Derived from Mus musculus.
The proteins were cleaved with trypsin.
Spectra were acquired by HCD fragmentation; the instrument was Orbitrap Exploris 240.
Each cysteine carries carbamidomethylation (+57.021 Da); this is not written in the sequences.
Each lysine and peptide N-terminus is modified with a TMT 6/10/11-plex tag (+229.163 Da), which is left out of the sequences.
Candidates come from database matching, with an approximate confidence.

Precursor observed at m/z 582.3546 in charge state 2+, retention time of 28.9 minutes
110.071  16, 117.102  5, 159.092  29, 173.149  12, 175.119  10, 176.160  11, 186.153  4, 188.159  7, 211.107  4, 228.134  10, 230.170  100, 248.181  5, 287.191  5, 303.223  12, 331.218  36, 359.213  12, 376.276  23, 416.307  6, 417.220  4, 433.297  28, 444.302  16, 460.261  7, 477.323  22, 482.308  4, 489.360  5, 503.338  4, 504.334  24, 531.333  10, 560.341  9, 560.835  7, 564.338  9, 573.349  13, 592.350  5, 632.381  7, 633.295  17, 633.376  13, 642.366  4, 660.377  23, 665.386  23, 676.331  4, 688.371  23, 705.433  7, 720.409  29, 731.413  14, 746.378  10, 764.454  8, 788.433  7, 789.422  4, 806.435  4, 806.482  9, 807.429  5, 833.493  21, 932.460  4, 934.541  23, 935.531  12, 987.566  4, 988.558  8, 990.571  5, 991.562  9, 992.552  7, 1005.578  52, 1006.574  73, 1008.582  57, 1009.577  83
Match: TLSEAGK [0.99]
Mods: only the fixed ones
Mass error: -1.4 ppm
Matched intensity: 37%
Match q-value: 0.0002
From protein: Plastin-3 (Pls3, Q99K51)
Organism: Mus musculus
Precursor neutral mass: 1162.695 Da
Order not fixed by the main ion series: none
Peak assignments: 376.276 y1, 433.297 y2, 504.334 y3, 633.376 y4, 720.409 y5, 833.493 y6, 331.218 b1, 444.302 b2, 531.333 b3, 660.377 b4, 731.413 b5, 788.433 b6, 642.366 b4-H2O, 303.223 a1, 416.307 a2, 503.338 a3, 632.381 a4, 573.349 prec-H2O++, 230.170 whole tag